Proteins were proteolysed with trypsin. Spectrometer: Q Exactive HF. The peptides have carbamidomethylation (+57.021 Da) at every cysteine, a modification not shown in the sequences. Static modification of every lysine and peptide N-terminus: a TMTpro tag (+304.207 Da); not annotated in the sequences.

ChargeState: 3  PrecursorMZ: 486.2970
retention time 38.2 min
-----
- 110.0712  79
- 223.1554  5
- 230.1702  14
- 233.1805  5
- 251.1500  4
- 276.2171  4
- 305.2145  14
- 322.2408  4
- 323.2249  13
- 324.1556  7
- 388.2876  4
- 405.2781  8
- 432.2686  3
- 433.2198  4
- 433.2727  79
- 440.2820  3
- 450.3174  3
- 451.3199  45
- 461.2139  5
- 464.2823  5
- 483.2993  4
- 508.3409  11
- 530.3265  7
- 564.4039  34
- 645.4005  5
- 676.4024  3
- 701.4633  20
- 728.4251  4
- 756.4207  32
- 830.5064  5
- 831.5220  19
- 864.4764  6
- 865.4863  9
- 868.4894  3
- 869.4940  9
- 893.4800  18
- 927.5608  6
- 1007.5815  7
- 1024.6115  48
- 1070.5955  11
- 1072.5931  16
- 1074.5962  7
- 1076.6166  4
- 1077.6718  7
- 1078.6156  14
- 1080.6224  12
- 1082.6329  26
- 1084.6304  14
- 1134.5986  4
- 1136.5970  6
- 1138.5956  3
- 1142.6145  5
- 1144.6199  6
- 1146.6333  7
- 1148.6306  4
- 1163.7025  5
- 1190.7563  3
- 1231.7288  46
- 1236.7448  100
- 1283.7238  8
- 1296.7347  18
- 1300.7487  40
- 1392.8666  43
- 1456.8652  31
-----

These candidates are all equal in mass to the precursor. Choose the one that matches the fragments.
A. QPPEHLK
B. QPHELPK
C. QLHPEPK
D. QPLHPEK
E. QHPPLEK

It is A, QPPEHLK.

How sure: 99%
Identified fragments:
H immonium 110.07
b1 433.27
y6 1024.61
y1 451.32
y2 564.40
b4 756.42
y3 701.46
b5 893.48
intact tag 305.21
a5 865.49
a1 405.28
b2 530.33
y6-NH3 1007.58
int PPE 324.16
y5 927.56
y5++ 464.28
y4 830.51
int PPEH 461.21
a4 728.43